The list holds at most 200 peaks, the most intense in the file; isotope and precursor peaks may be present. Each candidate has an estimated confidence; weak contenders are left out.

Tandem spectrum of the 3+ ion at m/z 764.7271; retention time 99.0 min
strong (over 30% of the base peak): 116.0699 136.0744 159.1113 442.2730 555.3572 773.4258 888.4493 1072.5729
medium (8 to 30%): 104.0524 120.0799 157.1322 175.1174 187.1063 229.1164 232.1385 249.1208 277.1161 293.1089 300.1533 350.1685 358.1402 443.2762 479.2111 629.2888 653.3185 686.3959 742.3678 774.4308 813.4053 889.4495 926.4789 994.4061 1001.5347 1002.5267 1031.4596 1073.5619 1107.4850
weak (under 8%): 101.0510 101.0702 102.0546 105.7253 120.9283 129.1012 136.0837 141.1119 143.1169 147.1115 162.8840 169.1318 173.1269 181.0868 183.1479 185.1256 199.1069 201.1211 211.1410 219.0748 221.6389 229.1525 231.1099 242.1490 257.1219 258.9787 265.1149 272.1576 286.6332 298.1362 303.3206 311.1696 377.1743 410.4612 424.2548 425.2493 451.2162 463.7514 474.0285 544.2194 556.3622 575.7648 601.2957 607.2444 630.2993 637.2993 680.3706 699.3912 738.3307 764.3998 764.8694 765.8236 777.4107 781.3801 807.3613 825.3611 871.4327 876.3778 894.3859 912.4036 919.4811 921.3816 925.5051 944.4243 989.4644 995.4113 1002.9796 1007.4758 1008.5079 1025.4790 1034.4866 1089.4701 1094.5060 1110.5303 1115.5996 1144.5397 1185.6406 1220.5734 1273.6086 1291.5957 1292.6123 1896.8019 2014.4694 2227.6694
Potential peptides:
- SVYEPMQ[+0.9840]TGLIAIDSMIPIGR, good
Error: +2.3 ppm
Backbone bonds with an ion: 14 of 20
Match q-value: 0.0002
Organism: Marchantia polymorpha
Precursor neutral mass: 2291.159 Da
Order not shown by the fragments: S1-V2, P5-G9, P18-I19
Fragment annotation:
ion	m/z
E immonium	102.0546
M immonium	104.0524
Y immonium	136.0744
internal IA-CO	157.1322
a2	159.1113
y1	175.1174
internal IP-CO	183.1479
internal IA	185.1256
b2	187.1063
internal ID-CO	201.1211
internal IP	211.1410
y4++	221.6389
internal ID	229.1164
y2	232.1385
internal YE-CO	265.1149
internal TGL	272.1576
internal YE	293.1089
internal AID	300.1533
b3	350.1685
internal EPM	358.1402
y4-NH3	425.2493
y4	442.2730
y4 13C	443.2762
a4	451.2162
b4	479.2111
y5	555.3572
y5 13C	556.3622
internal PMQ[+0.9840]TGL	629.2888
y6	686.3959
y7	773.4258
y7 13C	774.4308
y8-NH3	871.4327
y8	888.4493
y8 13C	889.4495
b9	994.4061
b9 13C	995.4113
y9	1001.5347
y10	1072.5729
b10-H2O	1089.4701
b10	1107.4850
b11	1220.5734
b12-H2O	1273.6086

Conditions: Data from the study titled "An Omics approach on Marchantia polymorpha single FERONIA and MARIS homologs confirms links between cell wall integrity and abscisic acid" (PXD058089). Derived from Marchantia polymorpha. Conditions of this sample: run type: fraction series; material: thallus with rhizoids; pooled conditions: Tak-1, Tak-2, Mpfer-1, Mpmri-1; extract: strong cation exchange fractionation; fraction: SCX fraction 7. Proteins were digested with trypsin. Spectra from Q Exactive Plus, fragmentation method HCD.